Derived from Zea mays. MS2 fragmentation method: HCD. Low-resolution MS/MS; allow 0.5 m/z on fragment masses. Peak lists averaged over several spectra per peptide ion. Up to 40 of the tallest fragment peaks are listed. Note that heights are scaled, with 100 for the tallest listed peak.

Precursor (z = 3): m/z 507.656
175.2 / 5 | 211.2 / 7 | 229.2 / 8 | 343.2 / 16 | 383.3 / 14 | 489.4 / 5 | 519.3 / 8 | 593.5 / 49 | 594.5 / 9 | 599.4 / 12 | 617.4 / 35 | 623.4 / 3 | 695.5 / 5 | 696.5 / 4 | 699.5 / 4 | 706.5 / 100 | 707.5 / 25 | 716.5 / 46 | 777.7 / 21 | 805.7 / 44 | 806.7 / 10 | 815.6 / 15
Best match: ILRPLLVVENLNK - 0.90
PTMs: none
Molecular formula: C70H125N19O18
Calculated mass: 1519.9450 Da
Peak annotations:
- 617.4: y5
- 716.5: y6 +V
- 815.6: y7 +V
- 383.3: b3 +ILR
- 593.5: b5 +PL
- 706.5: b6 +L
- 805.7: b7 +V
- 599.4: y5-H2O
- 699.5: y6-NH3
- 695.5: y12-H2O(2+)
- 777.7: a7
- 594.5: b5 M+1
- 707.5: b6 M+1
- 806.7: b7 M+1